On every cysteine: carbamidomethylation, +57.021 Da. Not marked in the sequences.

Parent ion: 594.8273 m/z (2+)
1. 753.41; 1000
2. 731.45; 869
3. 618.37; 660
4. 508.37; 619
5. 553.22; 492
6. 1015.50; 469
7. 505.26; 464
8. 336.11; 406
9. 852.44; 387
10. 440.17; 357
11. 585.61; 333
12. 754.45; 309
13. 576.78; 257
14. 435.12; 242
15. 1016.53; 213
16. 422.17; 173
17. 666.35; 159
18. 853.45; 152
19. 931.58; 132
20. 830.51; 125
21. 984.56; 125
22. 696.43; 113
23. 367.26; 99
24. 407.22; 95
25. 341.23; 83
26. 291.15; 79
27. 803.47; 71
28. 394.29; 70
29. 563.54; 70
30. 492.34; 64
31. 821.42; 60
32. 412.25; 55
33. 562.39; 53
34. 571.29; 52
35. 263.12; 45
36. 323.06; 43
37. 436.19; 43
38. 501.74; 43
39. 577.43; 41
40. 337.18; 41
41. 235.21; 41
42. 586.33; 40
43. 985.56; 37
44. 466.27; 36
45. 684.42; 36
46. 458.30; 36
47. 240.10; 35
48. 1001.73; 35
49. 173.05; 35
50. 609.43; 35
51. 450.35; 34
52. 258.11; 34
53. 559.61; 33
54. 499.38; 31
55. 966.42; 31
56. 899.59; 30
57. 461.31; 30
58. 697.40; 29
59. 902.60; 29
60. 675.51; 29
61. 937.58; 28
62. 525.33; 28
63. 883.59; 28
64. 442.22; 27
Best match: EQTVIIN(deam)GVSK
Posterior probability: 0.90
Close rivals: none found
Modifications: deamidation on N7
Theoretical neutral mass: 1187.6398 Da
Error: +0.2 ppm
Explained intensity: 40%
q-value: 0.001
Precursor neutral mass: 1187.640 Da
Fragment matches:
1. 753.41; 1000 <?>
2. 731.45; 869 <y7>
3. 618.37; 660 <y6>
4. 508.37; 619 <?>
5. 553.22; 492 <b5-H2O>
6. 1015.50; 469 <?>
7. 505.26; 464 <y5>
8. 336.11; 406 <?>
9. 852.44; 387 <?>
10. 440.17; 357 <b4-H2O>
11. 585.61; 333 <parent-H2O++>
12. 754.45; 309 <?>
13. 576.78; 257 <?>
14. 435.12; 242 <?>
15. 1016.53; 213 <?>
16. 422.17; 173 <?>
17. 666.35; 159 <b6-H2O>
18. 853.45; 152 <?>
19. 931.58; 132 <y9>
20. 830.51; 125 <y8>
21. 984.56; 125 <?>
22. 696.43; 113 <?>
23. 367.26; 99 <?>
24. 407.22; 95 <y8-H2O++ or y8-NH3++>
25. 341.23; 83 <b3-H2O>
26. 291.15; 79 <?>
27. 803.47; 71 <?>
28. 394.29; 70 <?>
29. 563.54; 70 <?>
30. 492.34; 64 <?>
31. 821.42; 60 <?>
32. 412.25; 55 <?>
33. 562.39; 53 <?>
34. 571.29; 52 <b5>
35. 263.12; 45 <?>
36. 323.06; 43 <?>
37. 436.19; 43 <?>
38. 501.74; 43 <?>
39. 577.43; 41 <?>
40. 337.18; 41 <?>
41. 235.21; 41 <?>
42. 586.33; 40 <?>
43. 985.56; 37 <?>
44. 466.27; 36 <y9++>
45. 684.42; 36 <b6>
46. 458.30; 36 <b4>
47. 240.10; 35 <b2-H2O>
48. 1001.73; 35 <?>
49. 173.05; 35 <?>
50. 609.43; 35 <?>
51. 450.35; 34 <?>
52. 258.11; 34 <b2>
53. 559.61; 33 <?>
54. 499.38; 31 <?>
55. 966.42; 31 <?>
56. 899.59; 30 <?>
57. 461.31; 30 <?>
58. 697.40; 29 <?>
59. 902.60; 29 <?>
60. 675.51; 29 <?>
61. 937.58; 28 <b9-H2O>
62. 525.33; 28 <?>
63. 883.59; 28 <?>
64. 442.22; 27 <?>

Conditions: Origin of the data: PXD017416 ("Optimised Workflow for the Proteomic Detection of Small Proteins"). The sample analysed here came from Bacillus subtilis subsp. subtilis str. 168. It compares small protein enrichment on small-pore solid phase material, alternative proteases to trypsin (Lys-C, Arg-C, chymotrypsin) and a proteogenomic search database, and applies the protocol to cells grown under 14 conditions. Recorded for this sample: strain: 168 trp+; material: cells; extract: trypsin digest; method: LTQ Orbitrap Elite, CID. Digested with trypsin. Fragmentation by CID. Fragment tolerance: 0.5 m/z.